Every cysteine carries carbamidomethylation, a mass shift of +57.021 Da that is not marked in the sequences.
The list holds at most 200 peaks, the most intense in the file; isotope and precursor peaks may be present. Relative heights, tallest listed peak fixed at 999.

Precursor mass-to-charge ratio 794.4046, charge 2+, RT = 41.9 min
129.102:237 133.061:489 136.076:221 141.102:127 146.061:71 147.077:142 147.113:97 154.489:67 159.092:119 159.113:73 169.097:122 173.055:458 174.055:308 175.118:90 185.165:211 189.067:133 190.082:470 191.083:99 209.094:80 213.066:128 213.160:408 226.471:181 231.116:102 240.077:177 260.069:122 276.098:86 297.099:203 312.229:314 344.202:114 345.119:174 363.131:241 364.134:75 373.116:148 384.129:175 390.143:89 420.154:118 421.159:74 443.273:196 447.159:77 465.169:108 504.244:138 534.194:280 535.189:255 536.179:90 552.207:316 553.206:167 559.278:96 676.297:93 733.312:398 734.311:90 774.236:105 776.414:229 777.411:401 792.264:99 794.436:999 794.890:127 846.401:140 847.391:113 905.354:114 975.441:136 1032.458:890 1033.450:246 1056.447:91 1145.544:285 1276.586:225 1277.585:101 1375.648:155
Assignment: VIVMIGEIGGDAEER
ID confidence: confident
Modifications: none
Formula: C67H114N18O24S
Precursor error: -1.7 ppm
Intensity explained: 30%
Neutral mass: 1586.795 Da
Fragment assignments: 175.118 y1, 504.244 y4, 676.297 y6, 733.312 y7, 846.401 y8, 975.441 y9, 1032.458 y10, 1145.544 y11, 1276.586 y12, 1375.648 y13, 213.160 b2, 312.229 b3, 443.273 b4, 185.165 a2, 344.202 internal-IVM, 734.311 y7 isotope, 1277.585 y12 isotope

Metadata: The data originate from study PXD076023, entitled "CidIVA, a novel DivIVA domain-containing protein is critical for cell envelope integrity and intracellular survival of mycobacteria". Recorded for this sample: organism: Mycobacterium smegmatis; material: cell lysate immunoprecipitate; treatment: anti-FLAG pull-down; time: 12 h growth. enzyme=trypsin. Instrument: orbitrap (fragmentation by HCD).